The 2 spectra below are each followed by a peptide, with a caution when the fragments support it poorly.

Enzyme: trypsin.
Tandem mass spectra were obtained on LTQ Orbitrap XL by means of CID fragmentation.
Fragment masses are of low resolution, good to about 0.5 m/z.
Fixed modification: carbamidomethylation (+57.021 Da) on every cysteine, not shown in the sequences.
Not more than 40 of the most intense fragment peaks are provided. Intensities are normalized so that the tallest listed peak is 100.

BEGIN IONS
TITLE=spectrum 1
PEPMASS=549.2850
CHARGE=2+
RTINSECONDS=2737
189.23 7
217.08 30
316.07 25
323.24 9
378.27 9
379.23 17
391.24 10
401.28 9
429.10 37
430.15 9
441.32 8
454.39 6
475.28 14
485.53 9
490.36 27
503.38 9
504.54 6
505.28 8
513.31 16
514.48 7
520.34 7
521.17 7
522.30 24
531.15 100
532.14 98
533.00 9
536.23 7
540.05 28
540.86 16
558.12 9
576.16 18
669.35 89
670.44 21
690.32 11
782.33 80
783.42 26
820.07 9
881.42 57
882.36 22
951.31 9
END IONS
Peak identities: none made
Peptide matches: no peptide assigned

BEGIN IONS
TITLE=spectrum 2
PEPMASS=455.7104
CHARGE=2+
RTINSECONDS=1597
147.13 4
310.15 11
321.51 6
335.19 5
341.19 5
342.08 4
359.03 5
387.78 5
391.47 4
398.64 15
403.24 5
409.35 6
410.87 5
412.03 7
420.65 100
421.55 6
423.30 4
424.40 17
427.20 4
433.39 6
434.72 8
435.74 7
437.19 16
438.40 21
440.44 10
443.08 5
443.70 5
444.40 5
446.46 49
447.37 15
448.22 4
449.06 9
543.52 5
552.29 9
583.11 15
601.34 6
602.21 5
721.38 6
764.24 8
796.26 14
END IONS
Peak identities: none made
Peptide matches: unknown